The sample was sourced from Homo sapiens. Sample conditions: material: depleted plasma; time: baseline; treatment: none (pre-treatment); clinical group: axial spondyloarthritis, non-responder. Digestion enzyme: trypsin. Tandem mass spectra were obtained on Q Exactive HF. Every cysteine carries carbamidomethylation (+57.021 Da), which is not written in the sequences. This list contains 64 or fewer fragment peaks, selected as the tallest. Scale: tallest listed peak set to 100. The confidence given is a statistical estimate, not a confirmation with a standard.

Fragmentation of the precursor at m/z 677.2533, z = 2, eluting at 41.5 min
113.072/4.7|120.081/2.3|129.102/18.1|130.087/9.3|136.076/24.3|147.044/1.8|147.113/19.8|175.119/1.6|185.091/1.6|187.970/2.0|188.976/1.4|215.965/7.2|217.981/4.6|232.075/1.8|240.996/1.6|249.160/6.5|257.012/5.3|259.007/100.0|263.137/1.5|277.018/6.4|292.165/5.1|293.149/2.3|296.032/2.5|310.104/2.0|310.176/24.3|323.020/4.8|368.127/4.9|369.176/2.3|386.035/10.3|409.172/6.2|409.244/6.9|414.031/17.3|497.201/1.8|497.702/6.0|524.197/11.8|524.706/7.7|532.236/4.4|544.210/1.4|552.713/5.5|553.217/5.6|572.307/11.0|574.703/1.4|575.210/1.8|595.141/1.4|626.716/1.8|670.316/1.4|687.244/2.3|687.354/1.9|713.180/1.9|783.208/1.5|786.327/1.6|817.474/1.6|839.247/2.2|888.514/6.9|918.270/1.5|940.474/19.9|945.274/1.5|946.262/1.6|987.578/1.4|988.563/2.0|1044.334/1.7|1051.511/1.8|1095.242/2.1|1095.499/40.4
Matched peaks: y1 +K = 147.113 | y2 +Y = 310.176 | y3 +V = 409.244 | y4 +Y = 572.307 | y8 = 940.474 | b2 +AC = 232.075 | b3 +E[Cation:Fe] = 414.031 | b9 = 1044.334 | y1-H2O = 129.102 | y1-NH3 = 130.087 | y2-H2O = 292.165 | y2-NH3 = 293.149 | y9-H2O++ = 552.713 | a3 = 386.035 | PGVD internal = 369.176 | PGVDY internal = 532.236 | imm. Y = 136.076 | y9-H2O++ 13C = 553.217
First choice: ACEPGVDYVYK plus an iron(III) ion in place of three protons (+52.911 Da), site not determined (fairly confident)